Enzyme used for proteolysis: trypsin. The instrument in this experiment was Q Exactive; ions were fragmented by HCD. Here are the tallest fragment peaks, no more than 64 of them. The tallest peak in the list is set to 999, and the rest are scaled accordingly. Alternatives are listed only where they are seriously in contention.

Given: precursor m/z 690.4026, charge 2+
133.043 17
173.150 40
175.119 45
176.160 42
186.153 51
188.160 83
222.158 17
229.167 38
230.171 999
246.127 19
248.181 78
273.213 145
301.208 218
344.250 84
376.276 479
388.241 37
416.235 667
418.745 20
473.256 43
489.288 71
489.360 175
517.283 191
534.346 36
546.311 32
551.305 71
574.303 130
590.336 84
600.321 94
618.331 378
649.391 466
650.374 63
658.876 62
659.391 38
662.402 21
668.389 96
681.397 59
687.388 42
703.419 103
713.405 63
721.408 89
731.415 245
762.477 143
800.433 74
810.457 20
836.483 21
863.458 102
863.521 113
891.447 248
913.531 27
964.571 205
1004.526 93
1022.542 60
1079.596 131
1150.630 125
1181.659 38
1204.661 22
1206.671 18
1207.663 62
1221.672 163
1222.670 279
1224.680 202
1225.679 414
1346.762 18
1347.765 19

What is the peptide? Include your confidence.
(+229.16)-ADTTIC(+57.02)LK(+229.16) 99%

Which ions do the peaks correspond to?
tag ion: 230.171
b2+: 416.235
y1+: 376.276
y3+: 649.391
b4+: 618.331
b6+: 891.447
b5+: 731.415
b1+: 301.208
y6+: 964.571
b3+: 517.283
y2+: 489.360
a1+: 273.213
y4+: 762.477
y7+: 1079.596
y5+: 863.521
a5+: 703.419
b4-H2O+: 600.321
b7+: 1004.526
a4+: 590.336
a3+: 489.288
b5-H2O+: 713.405
parent-H2O++: 681.397
a2+: 388.241
imm. C(cam): 133.043

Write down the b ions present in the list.
b1, b2, b3, b4, b5, b6 and b7.